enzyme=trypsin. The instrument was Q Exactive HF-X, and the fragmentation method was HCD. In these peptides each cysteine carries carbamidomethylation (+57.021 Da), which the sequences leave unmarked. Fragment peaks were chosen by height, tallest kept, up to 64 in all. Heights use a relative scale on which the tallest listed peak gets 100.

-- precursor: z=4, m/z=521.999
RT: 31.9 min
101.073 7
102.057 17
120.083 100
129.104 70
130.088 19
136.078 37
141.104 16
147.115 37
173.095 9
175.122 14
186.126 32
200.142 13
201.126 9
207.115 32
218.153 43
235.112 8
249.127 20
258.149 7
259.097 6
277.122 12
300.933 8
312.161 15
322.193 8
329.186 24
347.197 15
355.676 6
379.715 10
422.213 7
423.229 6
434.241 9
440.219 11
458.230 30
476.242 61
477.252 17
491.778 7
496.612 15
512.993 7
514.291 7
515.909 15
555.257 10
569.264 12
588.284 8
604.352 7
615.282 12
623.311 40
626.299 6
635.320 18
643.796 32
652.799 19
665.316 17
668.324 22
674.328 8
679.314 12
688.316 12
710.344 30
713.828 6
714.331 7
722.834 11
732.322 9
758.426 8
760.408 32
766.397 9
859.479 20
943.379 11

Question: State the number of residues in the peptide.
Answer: Peptide length = 18 residues.

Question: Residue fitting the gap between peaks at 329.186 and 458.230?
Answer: Gap of 129.044 observed, consistent with residue mass 129.043 for glutamate (E).

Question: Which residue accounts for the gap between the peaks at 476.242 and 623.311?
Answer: The peaks are 147.069 apart, matching phenylalanine (F) with residue mass 147.068.

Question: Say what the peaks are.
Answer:
| m/z | ion |
|---|---|
| 147.115 | y1 |
| 218.153 | y2 |
| 347.197 | y3 |
| 476.242 | y4 |
| 623.311 | y5 |
| 312.161 | y5 2+ |
| 710.344 | y6 |
| 355.676 | y6 2+ |
| 668.324 | y12 2+ |
| 329.186 | b3 |
| 458.230 | b4 |
| 652.799 | b11 2+ |
| 688.316 | b12 2+ |
| 129.104 | y1-H2O |
| 130.088 | y1-NH3 |
| 200.142 | y2-H2O |
| 201.126 | y2-NH3 |
| 440.219 | b4-H2O |
| 569.264 | b5-H2O |
| 615.282 | b10-H2O 2+ |
| 643.796 | b11-H2O 2+ |
| 679.314 | b12-H2O 2+ |
| 722.834 | b13-H2O 2+ |
| 102.057 | a1 |
| 173.095 | a2 |
| 207.115 | internal-SF-CO |
| 235.112 | internal-SF |
| 249.127 | internal-FE-CO |
| 258.149 | internal-KE |
| 259.097 | internal-EE |
| 277.122 | internal-FE |
| 555.257 | internal-PREDG |
| 626.299 | internal-PREDGA |
| 120.083 | imm F |
| 136.078 | imm Y |

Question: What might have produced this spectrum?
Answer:
* EAKEEYPREDGASFEEAK, 99%

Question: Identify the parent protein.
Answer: ATP-dependent zinc metalloprotease FtsH (ftsH, A0AAW9K6C1, Carnobacterium maltaromaticum), residues 640 to 657.

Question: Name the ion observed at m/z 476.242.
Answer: That peak, m/z 476.242, is y4: the last 4 residues (EEAK), charge 1+.